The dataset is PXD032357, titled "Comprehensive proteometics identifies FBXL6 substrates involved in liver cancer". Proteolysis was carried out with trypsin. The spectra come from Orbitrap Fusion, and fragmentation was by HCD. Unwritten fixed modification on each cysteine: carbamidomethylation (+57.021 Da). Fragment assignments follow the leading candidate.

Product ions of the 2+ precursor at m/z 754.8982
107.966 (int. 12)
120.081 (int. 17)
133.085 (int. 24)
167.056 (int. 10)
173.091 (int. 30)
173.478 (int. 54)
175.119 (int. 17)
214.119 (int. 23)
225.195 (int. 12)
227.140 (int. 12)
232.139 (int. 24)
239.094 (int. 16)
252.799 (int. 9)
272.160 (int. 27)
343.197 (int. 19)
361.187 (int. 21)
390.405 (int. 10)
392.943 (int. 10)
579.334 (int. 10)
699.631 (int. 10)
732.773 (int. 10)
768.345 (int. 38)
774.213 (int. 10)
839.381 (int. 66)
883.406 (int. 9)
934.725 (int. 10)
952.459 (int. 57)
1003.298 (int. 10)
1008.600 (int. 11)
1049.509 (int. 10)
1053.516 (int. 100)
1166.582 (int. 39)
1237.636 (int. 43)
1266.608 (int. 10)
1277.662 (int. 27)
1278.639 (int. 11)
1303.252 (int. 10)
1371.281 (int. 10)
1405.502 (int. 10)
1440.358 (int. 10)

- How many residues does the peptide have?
  A total of 14 residues.

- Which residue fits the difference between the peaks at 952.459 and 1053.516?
  The residue mass of threonine (T) is 101.048, which matches the gap of 101.057.

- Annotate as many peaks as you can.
  175.119 (y1 +R) | 768.345 (y6) | 839.381 (y7 +A) | 952.459 (y8 +L) | 1053.516 (y9 +T) | 1237.636 (y11 +AL) | 173.091 (b2 +TA) | 272.160 (b3 +V) | 343.197 (b4 +A) | 120.081 (imm. F)

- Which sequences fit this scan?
  TAVALTLACFGTQR 0.99

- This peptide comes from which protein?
  Arginase-1 (Arg1, Q61176), residues 295 to 308.